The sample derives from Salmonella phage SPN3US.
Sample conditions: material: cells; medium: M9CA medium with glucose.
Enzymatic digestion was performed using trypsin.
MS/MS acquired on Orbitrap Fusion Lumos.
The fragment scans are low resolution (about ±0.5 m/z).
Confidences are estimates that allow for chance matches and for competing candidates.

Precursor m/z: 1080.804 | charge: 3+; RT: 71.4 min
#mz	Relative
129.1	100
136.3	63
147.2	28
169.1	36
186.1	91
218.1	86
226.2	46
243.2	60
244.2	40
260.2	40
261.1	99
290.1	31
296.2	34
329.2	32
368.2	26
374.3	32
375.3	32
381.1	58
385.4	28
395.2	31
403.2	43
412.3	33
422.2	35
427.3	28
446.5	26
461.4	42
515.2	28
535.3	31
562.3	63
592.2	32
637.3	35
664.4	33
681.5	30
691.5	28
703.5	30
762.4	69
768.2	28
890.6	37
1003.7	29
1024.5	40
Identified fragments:
| m/z | ion |
|---|---|
| 129.1 | y1-H2O |
| 261.1 | y2 |
| 186.1 | b2 |
| 762.4 | y7 |
| 562.3 | y5 |
| 136.3 | imm Y |
| 243.2 | b3 |
| 403.2 | b4 |
| 461.4 | y4 |
| 890.6 | y8 |
| 169.1 | b2-NH3 |
| 637.3 | b6 |
| 664.4 | y17^3+ |
| 374.3 | y3 |
| 1003.7 | y9 |
| 691.5 | y6 |
| 147.2 | y1 |
Putative peptide: GQGC[Carbamidomethyl]YATGAGTGIGC[Carbamidomethyl]YMMGNDDLKAETSINK [99%]
PTMs: carbamidomethylation on C4 and carbamidomethylation on C15
Monoisotopic mass: 3239.3992 Da
Matched intensity: 52%
Cleavages seen: 14 of 30
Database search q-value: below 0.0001
Measured neutral mass: 3239.390 Da
Residues the ladder does not order: G1-Q2, Y5-A6, T7-G14, C15-D22